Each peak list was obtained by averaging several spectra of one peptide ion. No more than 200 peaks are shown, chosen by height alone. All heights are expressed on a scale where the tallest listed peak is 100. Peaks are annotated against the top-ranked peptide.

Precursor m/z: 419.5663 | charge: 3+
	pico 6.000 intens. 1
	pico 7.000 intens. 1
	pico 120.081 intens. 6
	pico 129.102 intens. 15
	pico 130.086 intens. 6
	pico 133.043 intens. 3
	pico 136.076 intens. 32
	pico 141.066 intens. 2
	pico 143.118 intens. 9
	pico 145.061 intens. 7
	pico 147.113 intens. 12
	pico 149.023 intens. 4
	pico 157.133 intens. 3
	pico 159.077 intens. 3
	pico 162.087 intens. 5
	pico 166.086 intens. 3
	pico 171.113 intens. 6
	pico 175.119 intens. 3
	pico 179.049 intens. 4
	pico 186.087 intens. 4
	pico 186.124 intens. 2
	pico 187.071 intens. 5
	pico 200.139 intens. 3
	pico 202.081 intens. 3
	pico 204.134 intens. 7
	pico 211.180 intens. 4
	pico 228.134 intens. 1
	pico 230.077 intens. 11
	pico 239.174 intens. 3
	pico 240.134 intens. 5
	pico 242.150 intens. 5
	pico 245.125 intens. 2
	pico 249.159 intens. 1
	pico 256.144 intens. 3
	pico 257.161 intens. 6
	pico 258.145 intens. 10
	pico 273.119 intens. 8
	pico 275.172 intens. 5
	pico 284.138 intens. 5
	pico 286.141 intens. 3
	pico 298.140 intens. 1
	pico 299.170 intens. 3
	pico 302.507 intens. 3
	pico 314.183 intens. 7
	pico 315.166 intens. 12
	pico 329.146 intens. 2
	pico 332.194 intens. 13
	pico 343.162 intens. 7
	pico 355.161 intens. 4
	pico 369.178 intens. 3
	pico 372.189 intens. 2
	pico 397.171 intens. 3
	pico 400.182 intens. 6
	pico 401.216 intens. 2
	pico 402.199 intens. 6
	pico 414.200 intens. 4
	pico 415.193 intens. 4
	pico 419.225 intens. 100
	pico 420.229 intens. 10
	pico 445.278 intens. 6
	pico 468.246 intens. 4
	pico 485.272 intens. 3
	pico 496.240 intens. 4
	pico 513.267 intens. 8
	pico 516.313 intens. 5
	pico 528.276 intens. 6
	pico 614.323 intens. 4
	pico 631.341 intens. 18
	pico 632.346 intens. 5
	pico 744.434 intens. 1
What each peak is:
y(1) +K 147.113
y(2) +G 204.134
y(3) +Q 332.194
y(4) +L 445.278
y(5) +A 516.313
y(6) +D 631.341
b(2) +AV 171.113
b(3) +D 286.141
b(4) +N 400.182
b(5) +L 513.267
y(1)-18 129.102
y(1)-17 130.086
y(2)-18 186.124
y(3)-18 314.183
y(3)-17 315.166
b(5)-17 496.240
a(2) 143.118
a(3) 258.145
a(4) 372.189
a(5) 485.272
int(LQG) 299.170
int(VDN) 329.146
int(DNL) 343.162
y(6) M+1 632.346
Best hit: AVDNLIDALQGK
Assignment confidence: confident
Elemental formula: C54H93N15O19 | Bond coverage: 10 of 11 | Source protein: Glyoxylate/hydroxypyruvate reductase B (ghrB, P37666) | Species: Escherichia coli

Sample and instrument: The sample material stems from Escherichia coli. Fragmentation was done with HCD.